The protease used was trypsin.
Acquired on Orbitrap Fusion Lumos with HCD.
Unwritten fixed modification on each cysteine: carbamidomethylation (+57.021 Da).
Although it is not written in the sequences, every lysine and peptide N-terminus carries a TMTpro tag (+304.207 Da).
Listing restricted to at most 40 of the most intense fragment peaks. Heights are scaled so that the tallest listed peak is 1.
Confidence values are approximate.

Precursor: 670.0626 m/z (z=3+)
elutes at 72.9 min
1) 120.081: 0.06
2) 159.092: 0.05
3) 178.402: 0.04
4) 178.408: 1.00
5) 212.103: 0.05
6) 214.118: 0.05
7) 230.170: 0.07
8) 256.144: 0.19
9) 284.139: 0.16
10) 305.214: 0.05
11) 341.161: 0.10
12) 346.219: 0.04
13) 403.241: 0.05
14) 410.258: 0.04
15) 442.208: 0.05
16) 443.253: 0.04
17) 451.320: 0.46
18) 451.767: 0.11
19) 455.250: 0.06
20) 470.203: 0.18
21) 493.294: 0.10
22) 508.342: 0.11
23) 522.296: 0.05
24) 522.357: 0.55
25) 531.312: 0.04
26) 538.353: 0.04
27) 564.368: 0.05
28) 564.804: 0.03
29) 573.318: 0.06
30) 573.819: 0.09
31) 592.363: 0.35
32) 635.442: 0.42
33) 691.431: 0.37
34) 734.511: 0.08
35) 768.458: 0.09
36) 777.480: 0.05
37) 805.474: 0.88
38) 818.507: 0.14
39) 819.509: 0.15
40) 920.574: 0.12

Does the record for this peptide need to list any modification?
No, none to report.

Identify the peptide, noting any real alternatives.
#1 STVVNPWGEVLAK - 0.99

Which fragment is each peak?
imm(W) at 159.092, internal NP at 212.103, internal VN at 214.118, internal PW-CO at 256.144, internal PW at 284.139, intact tag at 305.214, internal PWG at 341.161, y1 at 451.320, internal PWGE at 470.203, b2 at 493.294, y2 at 522.357, a3 at 564.368, b3 at 592.363, y3 at 635.442, b4 at 691.431, y4 at 734.511, a5 at 777.480, b5 at 805.474, y6 at 920.574

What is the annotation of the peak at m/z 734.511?
The ion observed at m/z 734.511 is y4. It represents the last 4 residues (VLAK), charge 1+.

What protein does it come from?
Omega-amidase NIT2 (NIT2, Q9NQR4), residues 222 to 234.

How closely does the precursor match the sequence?
Against the calculated m/z of 670.0623, the error is +0.5 ppm.

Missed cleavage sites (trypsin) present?
There are none.